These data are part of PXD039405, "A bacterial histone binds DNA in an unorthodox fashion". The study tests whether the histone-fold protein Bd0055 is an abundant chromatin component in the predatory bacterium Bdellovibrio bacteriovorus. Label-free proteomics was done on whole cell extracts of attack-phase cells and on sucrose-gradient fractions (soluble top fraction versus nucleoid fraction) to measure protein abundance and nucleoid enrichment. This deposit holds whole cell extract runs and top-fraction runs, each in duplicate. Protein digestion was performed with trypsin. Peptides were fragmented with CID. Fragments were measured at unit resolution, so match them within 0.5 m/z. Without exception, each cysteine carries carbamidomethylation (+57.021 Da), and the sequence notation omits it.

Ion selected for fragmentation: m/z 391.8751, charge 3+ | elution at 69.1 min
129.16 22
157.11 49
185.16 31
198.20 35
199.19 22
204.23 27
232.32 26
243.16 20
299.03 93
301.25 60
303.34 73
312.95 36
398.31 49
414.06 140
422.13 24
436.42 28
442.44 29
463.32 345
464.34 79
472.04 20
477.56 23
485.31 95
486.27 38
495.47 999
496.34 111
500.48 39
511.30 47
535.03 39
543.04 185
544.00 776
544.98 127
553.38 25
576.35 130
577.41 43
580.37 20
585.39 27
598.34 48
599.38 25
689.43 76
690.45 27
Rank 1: SPYHLLCVGK, firm, 99%
Modified residues: only the fixed ones
Theoretical neutral mass: 1172.6012 Da
Bond coverage: 8 of 9
Source protein: Swiss Army Knife 2H phosphoesterase domain-containing protein (Bd2054, Q6MLF7)
Location: 118-127
Organism: Bdellovibrio bacteriovorus
Precursor neutral mass: 1172.603 Da
Peak identities:
| m/z | ion |
|---|---|
| 204.23 | y2 |
| 303.34 | y3 |
| 463.32 | y4 |
| 576.35 | y5 |
| 689.43 | y6 |
| 414.06 | y7++ |
| 495.47 | y8++ |
| 544.00 | y9++ |
| 185.16 | b2 |
| 485.31 | b4 |
| 243.16 | b4++ |
| 598.34 | b5 |
| 436.42 | b7++ |
| 129.16 | y1-H2O |
| 580.37 | b5-H2O |
| 157.11 | a2 |
| 464.34 | y4 iso1 |
| 486.27 | b4 iso1 |
| 577.41 | y5 iso1 |
| 599.38 | b5 iso1 |
| 690.45 | y6 iso1 |